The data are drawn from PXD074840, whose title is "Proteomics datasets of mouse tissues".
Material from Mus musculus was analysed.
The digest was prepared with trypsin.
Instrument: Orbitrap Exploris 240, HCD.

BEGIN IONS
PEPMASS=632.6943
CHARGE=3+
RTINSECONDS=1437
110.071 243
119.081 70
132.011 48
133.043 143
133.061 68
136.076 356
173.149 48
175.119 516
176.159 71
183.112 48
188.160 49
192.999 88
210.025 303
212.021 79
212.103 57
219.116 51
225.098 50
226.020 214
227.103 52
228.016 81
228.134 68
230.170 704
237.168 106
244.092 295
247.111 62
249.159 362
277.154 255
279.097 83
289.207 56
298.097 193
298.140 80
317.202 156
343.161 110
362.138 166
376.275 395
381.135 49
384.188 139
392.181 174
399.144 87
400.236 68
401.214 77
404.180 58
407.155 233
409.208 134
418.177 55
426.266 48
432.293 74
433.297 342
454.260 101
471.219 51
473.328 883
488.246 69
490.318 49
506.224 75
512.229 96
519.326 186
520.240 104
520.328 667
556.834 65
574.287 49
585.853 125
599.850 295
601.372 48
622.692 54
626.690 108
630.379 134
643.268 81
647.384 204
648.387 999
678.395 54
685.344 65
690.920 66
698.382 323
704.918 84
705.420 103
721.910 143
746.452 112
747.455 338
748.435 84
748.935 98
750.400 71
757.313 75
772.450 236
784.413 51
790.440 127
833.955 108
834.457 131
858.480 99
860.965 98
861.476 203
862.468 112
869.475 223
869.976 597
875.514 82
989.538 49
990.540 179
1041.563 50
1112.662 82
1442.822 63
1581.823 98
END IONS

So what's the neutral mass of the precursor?
The m/z less the proton mass (1.00728), all multiplied by 3, is 1895.061 Da.

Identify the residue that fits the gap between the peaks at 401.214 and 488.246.
The gap equals 87.032 and corresponds to serine (S), which has a residue mass of 87.032.

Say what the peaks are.
175.119 y1, 401.214 y3, 488.246 y4, 698.382 y6, 1112.662 y8, 556.834 y8²⁺, 678.395 y11²⁺, 1442.822 y12, 721.910 y12²⁺, 790.440 y13²⁺, 317.202 b1, 454.260 b2, 685.344 b5, 784.413 b6, 599.850 b8²⁺, 704.918 b10²⁺, 748.435 b11²⁺, 861.476 b13²⁺, 384.188 y3-NH3, 471.219 y4-NH3, 289.207 a1, 426.266 a2, 626.690 precursor-H2O³⁺, 110.071 Imm-H, 230.170 intact tag, 705.420 b10²⁺+i, 748.935 b11²⁺+i

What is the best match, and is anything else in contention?
[TMT6plex]-SHSSGVGK[TMT6plex]PLSPER [near certain]

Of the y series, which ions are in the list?
y1, y3, y4, y6, y8, y11, y12 and y13.